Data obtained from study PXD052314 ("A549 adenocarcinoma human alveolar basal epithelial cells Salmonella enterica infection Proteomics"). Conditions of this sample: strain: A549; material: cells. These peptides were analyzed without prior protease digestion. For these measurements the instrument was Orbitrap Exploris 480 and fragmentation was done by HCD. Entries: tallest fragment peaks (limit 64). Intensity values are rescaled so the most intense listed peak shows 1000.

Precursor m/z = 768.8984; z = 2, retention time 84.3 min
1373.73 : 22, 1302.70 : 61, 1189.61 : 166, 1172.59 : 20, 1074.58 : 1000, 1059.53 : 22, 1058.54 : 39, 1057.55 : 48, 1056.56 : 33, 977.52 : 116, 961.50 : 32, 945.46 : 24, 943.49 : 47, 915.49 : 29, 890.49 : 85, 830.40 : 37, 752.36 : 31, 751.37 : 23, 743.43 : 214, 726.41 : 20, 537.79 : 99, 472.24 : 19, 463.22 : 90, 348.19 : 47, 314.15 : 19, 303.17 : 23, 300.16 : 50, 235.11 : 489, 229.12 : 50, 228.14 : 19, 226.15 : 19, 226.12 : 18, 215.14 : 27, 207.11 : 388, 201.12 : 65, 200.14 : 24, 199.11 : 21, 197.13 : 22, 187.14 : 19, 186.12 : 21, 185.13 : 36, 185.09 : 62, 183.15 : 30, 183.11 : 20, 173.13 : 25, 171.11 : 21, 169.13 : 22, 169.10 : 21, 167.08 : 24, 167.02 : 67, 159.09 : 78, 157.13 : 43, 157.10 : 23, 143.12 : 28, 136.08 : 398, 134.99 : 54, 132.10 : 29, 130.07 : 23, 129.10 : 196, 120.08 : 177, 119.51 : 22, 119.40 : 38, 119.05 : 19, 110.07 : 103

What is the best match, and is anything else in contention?
YALDPSFPRMNLL (high)

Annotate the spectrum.
y9 at 1074.58 | b2 at 235.11 | imm(Y) at 136.08 | a2 at 207.11 | y6 at 743.43 | imm(F) at 120.08 | y10 at 1189.61 | y8 at 977.52 | y9^2+ at 537.79 | b4 at 463.22 | y7 at 890.49 | internal LD-CO at 201.12 | internal PS at 185.09 | y11 at 1302.70 | internal LD at 229.12 | internal ALD at 300.16 | y9-NH3 at 1057.55 | b3 at 348.19 | internal AL-CO at 157.13 | internal AL at 185.13 | y9-H2O at 1056.56 | y1 at 132.10 | internal PS-H2O at 167.08 | internal NL-CO at 200.14 | internal PS-CO at 157.10 | y12 at 1373.73 | internal NL at 228.14

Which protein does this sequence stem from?
RNA cytosine C(5)-methyltransferase NSUN2 (NSUN2, Q08J23, Homo sapiens), residues 537 to 549.

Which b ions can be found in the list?
b2, b3 and b4.

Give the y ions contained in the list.
y1, y6, y7, y8, y9, y10, y11 and y12.